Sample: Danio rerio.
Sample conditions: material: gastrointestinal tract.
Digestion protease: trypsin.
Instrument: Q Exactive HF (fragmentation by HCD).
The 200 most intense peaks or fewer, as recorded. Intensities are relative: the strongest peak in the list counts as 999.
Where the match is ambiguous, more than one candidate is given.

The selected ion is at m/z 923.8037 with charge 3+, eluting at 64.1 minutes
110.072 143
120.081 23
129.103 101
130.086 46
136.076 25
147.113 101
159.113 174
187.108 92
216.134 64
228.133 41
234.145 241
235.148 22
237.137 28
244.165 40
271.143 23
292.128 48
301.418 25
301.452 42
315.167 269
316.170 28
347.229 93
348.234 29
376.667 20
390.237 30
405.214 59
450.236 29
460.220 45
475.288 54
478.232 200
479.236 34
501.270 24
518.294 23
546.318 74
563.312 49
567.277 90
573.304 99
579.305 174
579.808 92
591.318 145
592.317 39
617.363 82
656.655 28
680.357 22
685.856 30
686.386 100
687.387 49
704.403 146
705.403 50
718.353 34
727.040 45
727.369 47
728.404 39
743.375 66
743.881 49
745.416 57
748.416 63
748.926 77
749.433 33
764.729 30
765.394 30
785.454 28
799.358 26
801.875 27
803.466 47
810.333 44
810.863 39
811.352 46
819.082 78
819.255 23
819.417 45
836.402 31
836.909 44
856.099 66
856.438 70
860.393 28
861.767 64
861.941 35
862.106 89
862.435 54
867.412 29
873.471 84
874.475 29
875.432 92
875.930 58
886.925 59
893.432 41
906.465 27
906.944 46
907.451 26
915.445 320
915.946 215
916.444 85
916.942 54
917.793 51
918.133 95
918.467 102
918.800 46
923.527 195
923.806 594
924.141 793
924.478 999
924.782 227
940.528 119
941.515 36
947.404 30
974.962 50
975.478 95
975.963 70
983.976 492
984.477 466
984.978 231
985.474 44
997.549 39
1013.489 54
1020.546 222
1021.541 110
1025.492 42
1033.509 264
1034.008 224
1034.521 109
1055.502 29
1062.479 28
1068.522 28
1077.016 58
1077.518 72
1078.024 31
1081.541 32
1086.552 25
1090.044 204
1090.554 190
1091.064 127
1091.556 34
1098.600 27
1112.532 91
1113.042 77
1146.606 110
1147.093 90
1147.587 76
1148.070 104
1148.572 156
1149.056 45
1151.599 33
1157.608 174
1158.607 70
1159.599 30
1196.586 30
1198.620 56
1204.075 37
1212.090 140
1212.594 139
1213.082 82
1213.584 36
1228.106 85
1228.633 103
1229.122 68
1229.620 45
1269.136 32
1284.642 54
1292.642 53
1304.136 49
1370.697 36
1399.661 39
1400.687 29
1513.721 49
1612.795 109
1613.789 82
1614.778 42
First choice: SVQYLLVHGTADDNVHFQQAAQISK
Chance of being right: 99%
Modifications: none
Molecular formula: C122H189N35O39
Precursor error: +0.4 ppm
Explained intensity: 80%
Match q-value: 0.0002
Observed mass: 2768.389 Da
Order not fixed by the main ion series: S1-V2, A11-D12
Annotation:
110.072: imm H
120.081: imm F
129.103: y1-H2O
130.086: y1-NH3
136.076: imm Y
147.113: y1
159.113: a2
187.108: b2
216.134: y2-H2O
228.133: int. VQ
234.145: y2
235.148: y2 13C
237.137: int. VH
292.128: int. QY
315.167: b3
316.170: b3 13C
347.229: y3
348.234: y3 13C
390.237: int. YLL
405.214: int. QYL
450.236: a4
460.220: b4-H2O
475.288: y4
478.232: b4
479.236: b4 13C
518.294: int. QYLL
546.318: y5
573.304: b5-H2O
579.305: y10²⁺
579.808: y10²⁺ 13C
591.318: b5
592.317: b5 13C
617.363: y6
685.856: y12²⁺
686.386: b6-H2O
687.387: b6-H2O 13C
704.403: b6
705.403: b6 13C
728.404: y7-NH3
743.375: y13²⁺
743.881: y13²⁺ 13C
745.416: y7
785.454: b7-H2O
803.466: b7
819.082: y22³⁺
819.417: y22³⁺ 13C
836.402: y15²⁺
836.909: y15²⁺ 13C
861.767: y23³⁺
862.106: y23³⁺ 13C
862.435: y23³⁺ 13C2
873.471: y8
874.475: y8 13C
875.432: b16²⁺
875.930: b16²⁺ 13C
886.925: y16²⁺
906.944: y17-NH3²⁺
907.451: y17-NH3²⁺ 13C
915.445: y17²⁺
915.946: y17²⁺ 13C
916.444: y17²⁺ 13C2
916.942: y17²⁺ 13C3
917.793: precursor-H2O³⁺
918.133: precursor-NH3³⁺
918.467: precursor-NH3³⁺ 13C
918.800: precursor-NH3³⁺ 13C2
923.806: precursor³⁺
924.141: precursor³⁺ 13C
924.478: precursor³⁺ 13C2
940.528: b8
974.962: y18-H2O²⁺
983.976: y18²⁺
984.477: y18²⁺ 13C
984.978: y18²⁺ 13C2
985.474: y18²⁺ 13C3
997.549: b9
1020.546: y9
1021.541: y9 13C
1033.509: y19²⁺
1034.008: y19²⁺ 13C
1068.522: b19-NH3²⁺
1077.016: b19²⁺
1077.518: b19²⁺ 13C
1078.024: b19²⁺ 13C2
1081.541: y20-NH3²⁺
1090.044: y20²⁺
1090.554: y20²⁺ 13C
1091.064: y20²⁺ 13C2
1098.600: b10
1112.532: b20²⁺
1113.042: b20²⁺ 13C
1146.606: y21²⁺
1148.070: b21²⁺
1148.572: b21²⁺ 13C
1151.599: b11-H2O
1157.608: y10
1158.607: y10 13C
1212.090: b22²⁺
1212.594: b22²⁺ 13C
1228.106: y22²⁺
1284.642: b12
1370.697: y12
1399.661: b13
1513.721: b14
1612.795: b15
1613.789: b15 13C
1614.778: b15 13C2